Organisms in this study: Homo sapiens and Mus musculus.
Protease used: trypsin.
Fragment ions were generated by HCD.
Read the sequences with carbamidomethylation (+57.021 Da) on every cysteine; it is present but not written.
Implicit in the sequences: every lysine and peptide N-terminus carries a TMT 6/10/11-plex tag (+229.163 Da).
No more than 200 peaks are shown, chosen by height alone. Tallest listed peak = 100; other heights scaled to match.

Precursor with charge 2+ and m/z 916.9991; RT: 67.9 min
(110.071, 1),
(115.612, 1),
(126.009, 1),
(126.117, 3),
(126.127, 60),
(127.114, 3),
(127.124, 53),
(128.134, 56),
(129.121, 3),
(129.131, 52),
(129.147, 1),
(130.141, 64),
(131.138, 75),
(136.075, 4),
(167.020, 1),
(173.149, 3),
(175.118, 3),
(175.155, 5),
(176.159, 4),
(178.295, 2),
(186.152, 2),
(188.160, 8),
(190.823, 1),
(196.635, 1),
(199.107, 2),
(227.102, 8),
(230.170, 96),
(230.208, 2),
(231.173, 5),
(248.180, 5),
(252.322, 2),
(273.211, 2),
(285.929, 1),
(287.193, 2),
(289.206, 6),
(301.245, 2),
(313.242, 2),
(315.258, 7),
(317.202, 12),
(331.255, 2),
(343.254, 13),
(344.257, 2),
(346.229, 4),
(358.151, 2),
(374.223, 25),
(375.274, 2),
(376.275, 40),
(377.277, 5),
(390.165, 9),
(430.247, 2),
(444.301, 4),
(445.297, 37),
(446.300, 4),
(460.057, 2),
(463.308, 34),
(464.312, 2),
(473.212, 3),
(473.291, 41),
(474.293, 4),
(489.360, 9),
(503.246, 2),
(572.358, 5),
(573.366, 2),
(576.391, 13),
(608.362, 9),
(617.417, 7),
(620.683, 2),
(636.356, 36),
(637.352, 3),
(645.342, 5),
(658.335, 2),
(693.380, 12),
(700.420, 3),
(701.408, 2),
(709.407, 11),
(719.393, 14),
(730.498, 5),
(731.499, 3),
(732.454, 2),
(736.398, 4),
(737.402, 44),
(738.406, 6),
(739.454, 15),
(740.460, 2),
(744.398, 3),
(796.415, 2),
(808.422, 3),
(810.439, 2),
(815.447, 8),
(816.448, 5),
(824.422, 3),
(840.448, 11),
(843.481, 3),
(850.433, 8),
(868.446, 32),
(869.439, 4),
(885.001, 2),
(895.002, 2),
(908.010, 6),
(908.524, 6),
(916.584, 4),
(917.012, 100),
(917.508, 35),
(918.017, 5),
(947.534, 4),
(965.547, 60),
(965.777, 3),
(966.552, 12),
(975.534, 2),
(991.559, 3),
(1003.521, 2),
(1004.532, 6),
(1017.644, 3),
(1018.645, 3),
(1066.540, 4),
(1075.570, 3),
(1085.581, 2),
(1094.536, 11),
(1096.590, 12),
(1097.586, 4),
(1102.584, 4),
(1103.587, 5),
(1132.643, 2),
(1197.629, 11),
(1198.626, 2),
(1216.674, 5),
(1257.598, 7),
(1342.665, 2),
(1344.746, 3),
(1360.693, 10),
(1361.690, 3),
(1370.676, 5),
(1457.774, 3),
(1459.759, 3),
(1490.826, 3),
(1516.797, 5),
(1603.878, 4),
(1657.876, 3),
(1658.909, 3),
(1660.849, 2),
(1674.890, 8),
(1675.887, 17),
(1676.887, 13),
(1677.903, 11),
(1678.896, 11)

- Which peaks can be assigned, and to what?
  m/z 376.275: y1
m/z 463.308: y2
m/z 576.391: y3
m/z 739.454: y4
m/z 965.547: y6
m/z 1096.590: y7
m/z 1197.629: y8
m/z 1360.693: y9
m/z 1459.759: y10
m/z 1516.797: y11
m/z 317.202: b1
m/z 374.223: b2
m/z 473.291: b3
m/z 636.356: b4
m/z 737.402: b5
m/z 868.446: b6
m/z 1094.536: b8
m/z 1257.598: b9
m/z 1370.676: b10
m/z 947.534: y6-H2O
m/z 719.393: b5-H2O
m/z 850.433: b6-H2O
m/z 289.206: a1
m/z 346.229: a2
m/z 445.297: a3
m/z 608.362: a4
m/z 709.407: a5
m/z 840.448: a6
m/z 1066.540: a8
m/z 199.107: internal PE-CO
m/z 227.102: internal PE
m/z 390.165: internal PEY
m/z 503.246: internal PEYL
m/z 136.075: imm. Y
m/z 230.170: cleaved tag
m/z 126.117: reporter
m/z 126.127: reporter
m/z 127.124: reporter
m/z 128.134: reporter
m/z 129.131: reporter
m/z 130.141: reporter
m/z 131.138: reporter
m/z 231.173: cleaved tag 13C
m/z 377.277: y1 13C
m/z 446.300: a3 13C
m/z 464.312: y2 13C
m/z 474.293: b3 13C
m/z 738.406: b5 13C
m/z 740.460: y4 13C
m/z 966.552: y6 13C
m/z 1097.586: y7 13C
m/z 1198.626: y8 13C
m/z 1361.690: y9 13C

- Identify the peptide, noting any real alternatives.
  SGVYTMPEYLSK, very high

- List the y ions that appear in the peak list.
  y1, y2, y3, y4, y6, y7, y8, y9, y10 and y11.

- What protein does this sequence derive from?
  Sodium/myo-inositol cotransporter (SLC5A3, P53794, Homo sapiens), residues 104 to 115; number of other genes with the same peptide: 1.